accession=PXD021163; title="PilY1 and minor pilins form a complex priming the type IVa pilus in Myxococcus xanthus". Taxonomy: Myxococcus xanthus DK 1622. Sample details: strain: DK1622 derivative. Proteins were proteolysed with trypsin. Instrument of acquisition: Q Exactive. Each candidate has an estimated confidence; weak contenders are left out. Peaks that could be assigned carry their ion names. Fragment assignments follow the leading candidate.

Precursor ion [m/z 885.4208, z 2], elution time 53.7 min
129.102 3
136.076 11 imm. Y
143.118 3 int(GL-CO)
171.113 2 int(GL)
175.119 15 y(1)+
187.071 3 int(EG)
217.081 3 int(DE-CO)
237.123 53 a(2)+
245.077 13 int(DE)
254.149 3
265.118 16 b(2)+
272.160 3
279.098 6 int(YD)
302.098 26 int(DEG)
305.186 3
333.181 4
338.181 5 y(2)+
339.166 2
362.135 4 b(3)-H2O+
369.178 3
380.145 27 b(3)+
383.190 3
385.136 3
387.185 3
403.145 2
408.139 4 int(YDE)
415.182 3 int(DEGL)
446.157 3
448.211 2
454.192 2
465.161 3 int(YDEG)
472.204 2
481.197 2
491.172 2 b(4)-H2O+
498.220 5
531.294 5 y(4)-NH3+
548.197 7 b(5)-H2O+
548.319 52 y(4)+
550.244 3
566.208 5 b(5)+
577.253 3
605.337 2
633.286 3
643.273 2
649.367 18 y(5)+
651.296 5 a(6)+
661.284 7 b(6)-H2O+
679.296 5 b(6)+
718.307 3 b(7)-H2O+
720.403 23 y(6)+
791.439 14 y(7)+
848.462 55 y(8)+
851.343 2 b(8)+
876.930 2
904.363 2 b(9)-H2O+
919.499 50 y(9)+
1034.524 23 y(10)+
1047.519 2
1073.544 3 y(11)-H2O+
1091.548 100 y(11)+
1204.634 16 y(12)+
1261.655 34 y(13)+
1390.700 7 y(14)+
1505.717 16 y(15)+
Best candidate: TYDEGLGDAGAATPLYR
Estimated confidence: 99%
Chemical formula: C77H116N20O28
Calculated mass: 1768.8268 Da
Matched intensity: 91%
Bond coverage: 14 of 16
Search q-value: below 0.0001